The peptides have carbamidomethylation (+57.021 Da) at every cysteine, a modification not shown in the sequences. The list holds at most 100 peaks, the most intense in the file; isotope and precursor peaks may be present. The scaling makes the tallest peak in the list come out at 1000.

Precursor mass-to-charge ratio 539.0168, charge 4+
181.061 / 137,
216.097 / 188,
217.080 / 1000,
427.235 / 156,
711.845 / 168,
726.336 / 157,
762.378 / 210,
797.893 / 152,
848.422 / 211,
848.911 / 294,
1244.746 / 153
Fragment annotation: 711.845 [y11²⁺]; 762.378 [y12²⁺ +T]; 797.893 [y13²⁺ +A]; 848.422 [y14²⁺ +T]; 216.097 [b2 +SQ]
Suggested sequence: SQIETATSDFDREKLQER
Estimated probability: 90%
Calculated mass: 2152.0396 Da; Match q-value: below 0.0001; Source protein: Chaperonin GroEL (groEL, Q8CWW6); Residues: 349-366; Species: Streptococcus mutans

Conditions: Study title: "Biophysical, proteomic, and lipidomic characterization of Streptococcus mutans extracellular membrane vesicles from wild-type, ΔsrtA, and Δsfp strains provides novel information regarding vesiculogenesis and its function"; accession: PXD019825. Sample source (organism): Streptococcus mutans serotype C. Recorded for this sample: material: cytoplasmic membrane; medium: Terleckyj defined medium; genotype: sfp deletion. For digestion, trypsin was used. Acquisition was done on Q Exactive HF.